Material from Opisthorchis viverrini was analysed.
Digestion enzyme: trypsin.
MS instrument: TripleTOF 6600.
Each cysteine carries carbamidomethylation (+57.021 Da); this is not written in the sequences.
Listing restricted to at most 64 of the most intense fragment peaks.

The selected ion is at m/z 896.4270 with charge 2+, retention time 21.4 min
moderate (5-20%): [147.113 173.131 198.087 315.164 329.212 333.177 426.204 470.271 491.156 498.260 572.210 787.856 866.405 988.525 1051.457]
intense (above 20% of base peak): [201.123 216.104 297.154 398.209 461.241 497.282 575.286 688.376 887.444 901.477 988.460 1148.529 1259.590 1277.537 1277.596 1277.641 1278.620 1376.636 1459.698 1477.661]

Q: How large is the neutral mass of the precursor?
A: It comes to 1790.839 Da, via (m/z − 1.00728) × 2.

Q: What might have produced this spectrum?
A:
- SINTVECSNVLNQADK | 0.99

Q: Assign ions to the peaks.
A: y11 (1277.596), b5-H2O (497.282), y12 (1376.636), y6 (688.376), y10 (1148.529), y4 (461.241), b2 (201.123), parent-H2O++ (887.444), y8 (901.477), y11 iso1 (1278.620), y11-H2O (1259.590), b4-H2O (398.209), b3-H2O (297.154), y5 (575.286), b13 (1459.698), y13 (1477.661), internal ECSN (491.156), b5-NH3 (498.260), y14-NH3++ (787.856), a2 (173.131), y9 (988.525), y1 (147.113), b3 (315.164), y3 (333.177)

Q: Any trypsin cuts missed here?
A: No missed cleavages.

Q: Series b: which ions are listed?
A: b2, b3 and b13.